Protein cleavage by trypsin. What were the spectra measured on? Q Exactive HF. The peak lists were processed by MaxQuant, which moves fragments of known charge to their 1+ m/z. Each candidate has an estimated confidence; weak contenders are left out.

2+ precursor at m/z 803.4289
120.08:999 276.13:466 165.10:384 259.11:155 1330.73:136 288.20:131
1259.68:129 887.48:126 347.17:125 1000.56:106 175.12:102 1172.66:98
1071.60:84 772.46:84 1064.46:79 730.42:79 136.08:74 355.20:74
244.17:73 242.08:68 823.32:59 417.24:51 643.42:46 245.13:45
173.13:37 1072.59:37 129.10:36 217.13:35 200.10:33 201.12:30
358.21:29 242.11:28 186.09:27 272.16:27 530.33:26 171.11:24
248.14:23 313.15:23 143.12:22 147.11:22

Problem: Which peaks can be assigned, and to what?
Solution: 120.08: Imm-F; 175.12: y1; 200.10: QA internal; 248.14: a2; 259.11: b2-NH3; 276.13: b2; 288.20: y2; 347.17: b3; 417.24: y3; 530.33: y4; 643.42: y5; 772.46: y6; 887.48: y7; 1000.56: y8; 1071.60: y9; 1172.66: y10; 1259.68: y11; 1330.73: y12

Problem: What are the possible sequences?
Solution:
1. FQASTAIDELIELR | 99%

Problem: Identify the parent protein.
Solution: Uncharacterized protein (SMACR_03071, A0A8S8ZSQ3), residues 449 to 462.

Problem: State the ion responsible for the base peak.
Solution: m/z 120.08 is Imm-F: the immonium ion of phenylalanine.